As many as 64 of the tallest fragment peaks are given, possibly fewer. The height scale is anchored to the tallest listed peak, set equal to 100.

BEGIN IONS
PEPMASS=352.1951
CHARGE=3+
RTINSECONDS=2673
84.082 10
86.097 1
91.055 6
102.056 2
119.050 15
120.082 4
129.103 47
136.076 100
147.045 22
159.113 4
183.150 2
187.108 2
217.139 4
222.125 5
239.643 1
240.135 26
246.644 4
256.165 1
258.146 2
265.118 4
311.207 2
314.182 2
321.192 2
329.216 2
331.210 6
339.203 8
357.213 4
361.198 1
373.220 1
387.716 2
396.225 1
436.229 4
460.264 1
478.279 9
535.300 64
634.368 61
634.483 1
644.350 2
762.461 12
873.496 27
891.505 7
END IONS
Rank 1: YEKVGFRGV - very strong
Mods: none; Calculated monoisotopic mass: 1053.5607 Da; Error: +2.6 ppm; Intensity explained: 73%; Protein match: TBC1 domain family member 7 (TBC1D7, Q9P0N9); Location: 14-22; Neutral mass: 1053.563 Da; Stretches of unproven order: R7-V9
Assigned peaks: 84.08 is imm K-NH3; 102.06 is imm E; 120.08 is imm F; 136.08 is imm Y; 239.64 is y4++; 240.14 is int EK-H2O; 258.15 is int EK; 265.12 is a2; 314.18 is y3-NH3; 331.21 is y3; 339.20 is int EKV-H2O; 357.21 is int EKV; 361.20 is int GFR; 373.22 is y7-NH3++; 478.28 is y4; 535.30 is y5; 634.37 is y6; 762.46 is y7; 873.50 is y8-H2O; 891.51 is y8

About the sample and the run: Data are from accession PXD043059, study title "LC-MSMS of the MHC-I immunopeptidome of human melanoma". Organism: Homo sapiens. Sample conditions: extract: MHC class I immunoprecipitated peptides. The samples were not digested with a protease. For these measurements the instrument was orbitrap.